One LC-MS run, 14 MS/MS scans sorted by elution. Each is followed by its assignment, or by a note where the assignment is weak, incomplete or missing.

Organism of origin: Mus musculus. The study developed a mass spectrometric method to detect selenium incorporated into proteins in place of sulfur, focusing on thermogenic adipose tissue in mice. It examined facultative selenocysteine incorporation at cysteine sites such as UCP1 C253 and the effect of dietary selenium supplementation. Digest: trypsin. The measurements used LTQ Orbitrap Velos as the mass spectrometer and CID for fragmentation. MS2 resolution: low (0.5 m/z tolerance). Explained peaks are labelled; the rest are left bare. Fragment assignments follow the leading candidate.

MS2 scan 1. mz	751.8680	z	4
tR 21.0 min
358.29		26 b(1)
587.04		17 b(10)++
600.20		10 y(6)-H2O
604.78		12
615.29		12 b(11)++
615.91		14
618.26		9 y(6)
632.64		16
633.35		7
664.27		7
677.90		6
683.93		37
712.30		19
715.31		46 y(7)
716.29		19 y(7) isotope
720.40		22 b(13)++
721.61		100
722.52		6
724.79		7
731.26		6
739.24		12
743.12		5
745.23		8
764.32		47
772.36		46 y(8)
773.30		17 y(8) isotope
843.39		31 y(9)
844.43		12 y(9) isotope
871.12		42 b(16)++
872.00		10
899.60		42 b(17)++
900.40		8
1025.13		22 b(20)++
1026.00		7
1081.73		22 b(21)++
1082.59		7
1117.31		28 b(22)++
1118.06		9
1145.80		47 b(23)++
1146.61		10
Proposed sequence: (tmt)-QGPSGSSGERGPP(ox)GPM(ox)GPPGLAGPP(ox)GESGR, probability 0.25 or (tmt)-QGPSGSSGERGPP(ox)GP(ox)MGPPGLAGPP(ox)GESGR, probability 0.05
The peaks do not settle the modification site.
Precursor neutral mass: 3003.443 Da

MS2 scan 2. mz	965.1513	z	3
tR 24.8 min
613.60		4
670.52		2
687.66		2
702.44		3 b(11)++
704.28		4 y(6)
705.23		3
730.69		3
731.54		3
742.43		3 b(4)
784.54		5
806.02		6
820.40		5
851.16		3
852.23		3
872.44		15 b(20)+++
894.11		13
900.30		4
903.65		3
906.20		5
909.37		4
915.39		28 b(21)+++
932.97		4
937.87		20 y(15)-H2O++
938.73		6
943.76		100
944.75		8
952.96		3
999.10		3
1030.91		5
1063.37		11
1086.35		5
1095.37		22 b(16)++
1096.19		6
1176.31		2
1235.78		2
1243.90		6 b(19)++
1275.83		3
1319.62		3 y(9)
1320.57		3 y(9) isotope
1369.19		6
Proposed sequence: (tmt)-RLNEGNSAM(ox)ANGIEK(tmt)EPEAQEM with an M+1 precursor, probability 0.85
Chemical formula: C113[13C]8H200N32[15N]2O43S2
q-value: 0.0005
Protein: Septin-9 (Septin9, Q80UG5)
Precursor neutral mass: 2892.432 Da (M+1 peak)

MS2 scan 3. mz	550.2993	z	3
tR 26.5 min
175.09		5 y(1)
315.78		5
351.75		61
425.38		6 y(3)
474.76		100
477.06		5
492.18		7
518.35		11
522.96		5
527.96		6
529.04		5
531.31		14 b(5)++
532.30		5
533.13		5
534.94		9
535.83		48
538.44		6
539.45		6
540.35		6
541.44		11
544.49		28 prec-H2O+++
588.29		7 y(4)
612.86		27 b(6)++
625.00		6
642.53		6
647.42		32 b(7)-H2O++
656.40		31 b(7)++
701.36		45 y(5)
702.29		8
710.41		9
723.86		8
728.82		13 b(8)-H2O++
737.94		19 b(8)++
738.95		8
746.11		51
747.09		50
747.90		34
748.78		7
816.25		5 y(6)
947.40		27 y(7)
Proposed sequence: (tmt)-K(tmt)DMDLYSYR, probability 0.99
Chemical formula: C68[13C]8H119N15[15N]2O21S
Error: +3.9 ppm
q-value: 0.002
Protein: Methylmalonate-semialdehyde/malonate-semialdehyde dehydrogenase [acylating], mitochondrial (Aldh6a1, Q9EQ20)
Precursor neutral mass: 1647.876 Da

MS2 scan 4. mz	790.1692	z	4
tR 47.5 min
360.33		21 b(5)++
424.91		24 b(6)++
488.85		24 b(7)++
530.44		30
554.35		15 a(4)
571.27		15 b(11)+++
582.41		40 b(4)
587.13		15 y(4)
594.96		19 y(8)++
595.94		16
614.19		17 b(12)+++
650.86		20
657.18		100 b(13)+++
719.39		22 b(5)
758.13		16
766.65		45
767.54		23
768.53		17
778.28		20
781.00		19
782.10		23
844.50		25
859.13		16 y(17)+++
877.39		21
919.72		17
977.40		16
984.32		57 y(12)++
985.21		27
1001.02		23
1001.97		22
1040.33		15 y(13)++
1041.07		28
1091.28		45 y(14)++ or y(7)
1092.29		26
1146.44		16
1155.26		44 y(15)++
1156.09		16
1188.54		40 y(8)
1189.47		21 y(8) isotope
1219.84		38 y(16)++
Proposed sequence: (tmt)-AAPIHEQTLYK(tmt)EEPC(nem)YIFHQR with an M+1 precursor, probability 0.99
Chemical formula: C139[13C]8H220N34[15N]2O39S
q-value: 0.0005
Protein: Large ribosomal subunit protein mL37 (Mrpl37, Q921S7)
Precursor neutral mass: 3156.648 Da (M+1 peak)

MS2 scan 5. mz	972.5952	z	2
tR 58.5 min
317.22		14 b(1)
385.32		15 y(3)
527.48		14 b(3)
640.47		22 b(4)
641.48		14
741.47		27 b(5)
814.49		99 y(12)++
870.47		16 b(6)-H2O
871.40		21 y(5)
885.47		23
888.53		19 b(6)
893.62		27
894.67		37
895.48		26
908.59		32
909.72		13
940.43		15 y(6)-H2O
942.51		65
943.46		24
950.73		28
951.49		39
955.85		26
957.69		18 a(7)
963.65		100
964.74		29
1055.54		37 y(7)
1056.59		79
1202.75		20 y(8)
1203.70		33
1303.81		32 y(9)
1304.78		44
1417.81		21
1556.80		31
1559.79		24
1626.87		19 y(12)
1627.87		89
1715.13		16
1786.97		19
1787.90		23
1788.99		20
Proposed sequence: (tmt)-SPLLTFPSK(tmt)EPLR with an M+1 precursor, probability 0.99
Chemical formula: C85[13C]8H153N19[15N]2O23
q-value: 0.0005
Protein: Phosphatidylinositol 4-kinase alpha (Pi4ka, E9Q3L2)
Precursor neutral mass: 1943.176 Da (M+1 peak)

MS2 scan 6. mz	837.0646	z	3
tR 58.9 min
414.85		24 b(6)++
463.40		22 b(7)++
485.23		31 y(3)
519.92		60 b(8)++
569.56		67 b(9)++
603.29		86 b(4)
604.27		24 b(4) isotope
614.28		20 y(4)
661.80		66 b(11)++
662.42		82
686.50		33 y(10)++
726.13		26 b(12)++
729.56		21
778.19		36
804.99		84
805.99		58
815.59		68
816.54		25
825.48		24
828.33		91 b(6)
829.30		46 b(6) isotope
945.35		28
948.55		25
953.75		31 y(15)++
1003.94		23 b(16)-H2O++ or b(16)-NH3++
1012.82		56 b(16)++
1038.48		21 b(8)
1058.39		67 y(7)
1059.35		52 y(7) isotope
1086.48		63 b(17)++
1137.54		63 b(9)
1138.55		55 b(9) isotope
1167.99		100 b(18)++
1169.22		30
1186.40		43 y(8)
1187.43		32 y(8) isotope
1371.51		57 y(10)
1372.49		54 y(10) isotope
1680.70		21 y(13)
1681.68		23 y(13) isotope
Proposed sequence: (tmt)-DSGNPQPLVNAQC(nem)TDEFYR with an M+1 precursor, probability 0.85 or (tmt)-DSGNPQPLVN(deam)AQC(nem)TDEFYR, probability 0.10 or (tmt)-DSGNPQPLVNAQ(deam)C(nem)TDEFYR, probability 0.05
A deamidated peptide is hard to tell from a heavier isotope of the unmodified one.
Chemical formula: C105[13C]4H163N28[15N]O37S
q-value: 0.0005
Protein: Transient receptor potential cation channel subfamily V member 2 (Trpv2, Q9WTR1)
Precursor neutral mass: 2508.172 Da (M+1 peak)

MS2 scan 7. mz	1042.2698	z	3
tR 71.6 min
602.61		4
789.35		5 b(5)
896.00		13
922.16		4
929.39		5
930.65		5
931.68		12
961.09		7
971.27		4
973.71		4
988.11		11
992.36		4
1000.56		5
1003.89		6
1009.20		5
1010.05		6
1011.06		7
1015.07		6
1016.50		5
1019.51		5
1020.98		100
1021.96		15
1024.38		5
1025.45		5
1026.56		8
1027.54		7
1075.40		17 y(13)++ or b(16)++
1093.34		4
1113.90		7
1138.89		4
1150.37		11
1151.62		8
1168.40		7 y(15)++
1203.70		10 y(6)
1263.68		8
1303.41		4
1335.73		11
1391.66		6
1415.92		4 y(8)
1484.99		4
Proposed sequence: (tmt)-ILM(ox)ADADGATK(tmt)FPDVEK(tmt)LEK(tmt) with an M+1 precursor, probability 0.80
Precursor neutral mass: 3123.788 Da (M+1 peak)

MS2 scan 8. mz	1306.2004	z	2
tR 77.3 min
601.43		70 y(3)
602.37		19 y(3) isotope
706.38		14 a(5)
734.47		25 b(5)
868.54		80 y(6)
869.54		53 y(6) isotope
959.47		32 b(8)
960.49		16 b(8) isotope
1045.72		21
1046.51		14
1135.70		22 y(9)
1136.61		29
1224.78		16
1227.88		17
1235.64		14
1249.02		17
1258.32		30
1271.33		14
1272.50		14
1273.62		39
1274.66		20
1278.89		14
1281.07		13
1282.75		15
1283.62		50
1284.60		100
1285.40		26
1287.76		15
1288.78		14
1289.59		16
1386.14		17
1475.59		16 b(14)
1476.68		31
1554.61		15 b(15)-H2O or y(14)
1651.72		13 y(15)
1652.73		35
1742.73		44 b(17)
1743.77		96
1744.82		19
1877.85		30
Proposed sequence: (tmt)-GDQGFPGAPGSMGSPGIPGIPQK(tmt) with an M+1 precursor, probability 0.90
Chemical formula: C110[13C]8H186N28[15N]2O34S
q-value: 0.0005
Protein: Collagen alpha-2(IV) chain (Col4a2, P08122)
Precursor neutral mass: 2610.386 Da (M+1 peak)

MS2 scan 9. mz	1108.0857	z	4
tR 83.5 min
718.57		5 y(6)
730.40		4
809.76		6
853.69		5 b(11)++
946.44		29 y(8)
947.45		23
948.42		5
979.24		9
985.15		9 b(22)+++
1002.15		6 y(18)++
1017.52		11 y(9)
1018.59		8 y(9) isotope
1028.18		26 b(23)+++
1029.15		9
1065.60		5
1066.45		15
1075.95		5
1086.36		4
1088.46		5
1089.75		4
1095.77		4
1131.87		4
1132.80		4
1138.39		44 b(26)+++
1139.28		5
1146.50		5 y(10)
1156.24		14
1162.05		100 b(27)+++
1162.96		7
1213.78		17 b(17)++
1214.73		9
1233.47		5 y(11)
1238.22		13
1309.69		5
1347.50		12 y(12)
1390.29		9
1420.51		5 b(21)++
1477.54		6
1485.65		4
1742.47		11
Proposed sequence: (tmt)-RVEIQVPK(tmt)PAEAPNC(nem)PLPSQTLENSEAPMSQLQSR with an M+1 precursor, probability 0.15 or (tmt)-RVEIQVPK(tmt)PAEAPN(deam)C(nem)PLPSQTLENSEAPMSQLQSR, probability 0.10 or (tmt)-RVEIQVPK(tmt)PAEAPNC(nem)PLPSQ(deam)TLENSEAPMSQLQSR, probability 0.10 or (tmt)-RVEIQVPK(tmt)PAEAPNC(nem)PLPSQTLEN(deam)SEAPMSQLQSR, probability 0.05
Precursor neutral mass: 4428.314 Da (M+1 peak)

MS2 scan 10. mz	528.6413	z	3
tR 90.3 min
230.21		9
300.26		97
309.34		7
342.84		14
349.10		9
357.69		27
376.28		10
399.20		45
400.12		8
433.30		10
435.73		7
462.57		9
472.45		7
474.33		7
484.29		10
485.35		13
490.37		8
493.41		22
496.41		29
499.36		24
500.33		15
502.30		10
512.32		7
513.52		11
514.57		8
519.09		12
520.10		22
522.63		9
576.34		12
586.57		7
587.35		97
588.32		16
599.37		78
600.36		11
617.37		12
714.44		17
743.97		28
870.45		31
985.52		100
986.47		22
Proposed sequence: unassigned
Precursor neutral mass: 1582.902 Da

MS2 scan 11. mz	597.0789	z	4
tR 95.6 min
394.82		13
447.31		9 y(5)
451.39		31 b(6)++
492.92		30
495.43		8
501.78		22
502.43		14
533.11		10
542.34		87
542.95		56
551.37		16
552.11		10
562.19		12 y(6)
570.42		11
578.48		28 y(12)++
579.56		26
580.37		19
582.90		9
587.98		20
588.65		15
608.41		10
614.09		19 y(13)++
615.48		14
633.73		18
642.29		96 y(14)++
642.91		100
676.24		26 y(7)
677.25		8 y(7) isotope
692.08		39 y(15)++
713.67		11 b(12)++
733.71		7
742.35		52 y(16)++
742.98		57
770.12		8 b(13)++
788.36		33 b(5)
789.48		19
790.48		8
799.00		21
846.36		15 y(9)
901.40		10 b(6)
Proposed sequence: (tmt)-IMDQAITVGAPVIGLNDSGGAR with an M+1 precursor, probability 0.99
Chemical formula: C99[13C]4H175N28[15N]O33S
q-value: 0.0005
Protein: Propionyl-CoA carboxylase beta chain, mitochondrial (Pccb, Q99MN9)
Precursor neutral mass: 2384.286 Da (M+1 peak)

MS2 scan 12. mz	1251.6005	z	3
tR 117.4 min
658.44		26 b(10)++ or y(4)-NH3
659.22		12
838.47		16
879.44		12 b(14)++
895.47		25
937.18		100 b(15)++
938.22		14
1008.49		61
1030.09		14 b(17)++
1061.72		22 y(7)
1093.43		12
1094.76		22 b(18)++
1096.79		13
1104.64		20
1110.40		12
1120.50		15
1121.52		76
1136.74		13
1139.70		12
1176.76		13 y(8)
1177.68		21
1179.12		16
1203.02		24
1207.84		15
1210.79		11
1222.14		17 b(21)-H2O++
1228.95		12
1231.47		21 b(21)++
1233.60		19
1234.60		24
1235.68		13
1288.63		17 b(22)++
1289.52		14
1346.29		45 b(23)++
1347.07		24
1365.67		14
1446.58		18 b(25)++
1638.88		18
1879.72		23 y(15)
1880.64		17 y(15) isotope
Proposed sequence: (tmt)-MGPFVERGPDEAIEDGEEGSEDDAEWVVTK(tmt) with an M+1 precursor, probability 0.40
Precursor neutral mass: 3751.780 Da (M+1 peak)

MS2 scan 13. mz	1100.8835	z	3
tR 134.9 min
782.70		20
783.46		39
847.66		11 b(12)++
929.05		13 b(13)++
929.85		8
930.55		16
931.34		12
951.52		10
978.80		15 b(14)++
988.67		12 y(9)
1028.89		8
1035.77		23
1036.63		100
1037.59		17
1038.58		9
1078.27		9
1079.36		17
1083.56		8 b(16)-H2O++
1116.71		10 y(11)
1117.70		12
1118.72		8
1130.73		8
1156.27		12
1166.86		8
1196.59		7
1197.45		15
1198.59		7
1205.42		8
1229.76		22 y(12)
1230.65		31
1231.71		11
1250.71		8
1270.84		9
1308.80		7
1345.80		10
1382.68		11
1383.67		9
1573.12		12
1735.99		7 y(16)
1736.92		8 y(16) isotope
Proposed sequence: (tmt)-NC(nem)GSFTREEADEYVDIGALNGIFVLGR with an M+1 precursor, probability 0.30 or (tmt)-NC(nem)GSFTREEADEYVDIGALN(deam)GIFVLGR, probability 0.05
Precursor neutral mass: 3299.629 Da (M+1 peak)

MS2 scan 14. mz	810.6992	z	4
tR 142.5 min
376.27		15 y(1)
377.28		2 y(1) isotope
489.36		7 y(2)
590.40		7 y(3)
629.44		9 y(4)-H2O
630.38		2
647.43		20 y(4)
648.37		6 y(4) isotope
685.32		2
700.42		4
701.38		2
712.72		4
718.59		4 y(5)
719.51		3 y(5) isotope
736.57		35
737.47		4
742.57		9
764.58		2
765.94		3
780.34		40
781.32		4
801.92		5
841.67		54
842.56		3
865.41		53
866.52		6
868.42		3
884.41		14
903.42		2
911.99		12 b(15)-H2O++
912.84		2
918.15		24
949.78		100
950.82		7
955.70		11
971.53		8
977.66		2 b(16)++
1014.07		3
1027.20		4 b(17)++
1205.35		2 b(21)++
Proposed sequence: (tmt)-N(deam)DANPETHAFVTSPEIVTALAIAGTLK(tmt), probability 0.45 or (tmt)-NDAN(deam)PETHAFVTSPEIVTALAIAGTLK(tmt), probability 0.25
The peaks do not settle the modification site.
Precursor neutral mass: 3238.768 Da